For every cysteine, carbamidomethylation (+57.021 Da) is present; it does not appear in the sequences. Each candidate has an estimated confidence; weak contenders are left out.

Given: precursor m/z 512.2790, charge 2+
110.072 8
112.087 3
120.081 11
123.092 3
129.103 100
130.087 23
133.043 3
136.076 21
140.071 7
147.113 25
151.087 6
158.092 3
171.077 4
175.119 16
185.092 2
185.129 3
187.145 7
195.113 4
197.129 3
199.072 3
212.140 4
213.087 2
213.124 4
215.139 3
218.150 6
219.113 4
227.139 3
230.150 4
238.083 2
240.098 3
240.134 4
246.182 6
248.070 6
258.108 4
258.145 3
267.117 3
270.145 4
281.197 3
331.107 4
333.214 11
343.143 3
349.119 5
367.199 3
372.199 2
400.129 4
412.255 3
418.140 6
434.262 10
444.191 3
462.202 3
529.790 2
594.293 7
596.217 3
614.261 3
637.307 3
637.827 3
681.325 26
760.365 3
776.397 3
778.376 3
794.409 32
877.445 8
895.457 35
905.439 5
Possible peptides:
1. KTLSCTSVK (99%)
Molecular formula: C42H78N12O15S
Precursor mass error: +0.4 ppm
Bond coverage: 8 of 8
Peptide ends: one end was not made by the enzyme
Labelled peaks:
110.072 8 ?
112.087 3 ?
120.081 11 ?
123.092 3 ?
129.103 100 y1-H2O
130.087 23 y1-NH3
133.043 3 imm(C(cam))
136.076 21 ?
140.071 7 ?
147.113 25 y1
151.087 6 ?
158.092 3 ?
171.077 4 ?
175.119 16 ?
185.092 2 ?
185.129 3 ?
187.145 7 int TL-CO
195.113 4 ?
197.129 3 int TL-H2O
199.072 3 ?
212.140 4 b2-H2O
213.087 2 ?
213.124 4 b2-NH3
215.139 3 int TL
218.150 6 ?
219.113 4 ?
227.139 3 ?
230.150 4 b2
238.083 2 ?
240.098 3 ?
240.134 4 ?
246.182 6 y2
248.070 6 int SC
258.108 4 ?
258.145 3 ?
267.117 3 ?
270.145 4 ?
281.197 3 ?
331.107 4 int SCT-H2O
333.214 11 y3
343.143 3 ?
349.119 5 int SCT
367.199 3 ?
372.199 2 ?
400.129 4 ?
412.255 3 b4-H2O
418.140 6 ?
434.262 10 y4
444.191 3 ?
462.202 3 int TLSC
529.790 2 ?
594.293 7 y5
596.217 3 ?
614.261 3 ?
637.307 3 ?
637.827 3 ?
681.325 26 y6
760.365 3 b7-H2O
776.397 3 y7-H2O
778.376 3 b7
794.409 32 y7
877.445 8 b8
895.457 35 y8
905.439 5 ?

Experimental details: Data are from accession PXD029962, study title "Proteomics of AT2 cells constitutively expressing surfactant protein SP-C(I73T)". The sample originates from Mus musculus. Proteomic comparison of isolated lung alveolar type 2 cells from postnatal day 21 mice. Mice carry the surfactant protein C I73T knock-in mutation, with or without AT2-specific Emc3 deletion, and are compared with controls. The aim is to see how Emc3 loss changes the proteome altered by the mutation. Sample conditions: strain: C57BL/6J; material: isolated lung alveolar type 2 cells; genotype: wild type (WT/CreERT). The proteins were cleaved with trypsin. Instrument and fragmentation method: Q Exactive HF, HCD.